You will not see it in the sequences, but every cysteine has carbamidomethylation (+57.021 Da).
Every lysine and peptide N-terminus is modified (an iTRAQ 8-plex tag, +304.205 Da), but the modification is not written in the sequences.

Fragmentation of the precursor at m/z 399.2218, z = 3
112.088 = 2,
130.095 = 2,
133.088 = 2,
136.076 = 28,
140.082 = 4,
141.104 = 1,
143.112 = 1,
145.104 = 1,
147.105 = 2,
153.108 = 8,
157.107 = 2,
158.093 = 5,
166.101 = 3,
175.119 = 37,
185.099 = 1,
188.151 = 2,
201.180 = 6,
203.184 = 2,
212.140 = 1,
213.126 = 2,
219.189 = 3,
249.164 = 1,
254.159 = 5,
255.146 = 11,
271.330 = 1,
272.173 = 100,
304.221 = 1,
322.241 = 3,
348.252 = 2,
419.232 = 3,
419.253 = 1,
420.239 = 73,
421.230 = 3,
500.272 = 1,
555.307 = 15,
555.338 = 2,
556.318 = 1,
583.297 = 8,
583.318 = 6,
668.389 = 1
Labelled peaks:
imm R-NH3	112.088
imm Y	136.076
y1-H2O	157.107
y1-NH3	158.093
y1	175.119
y3-H2O 2+	185.099
y2-H2O	254.159
y2-NH3	255.146
y2	272.173
b1	420.239
a2	555.307
b2	583.297
a3	668.389
Best candidate: DYIIDPR (confidence 0.80)

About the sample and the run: Species sampled: Felis catus. Sample conditions: time: 7 days post-infection. Enzyme: trypsin. Instrument of acquisition: TripleTOF 5600.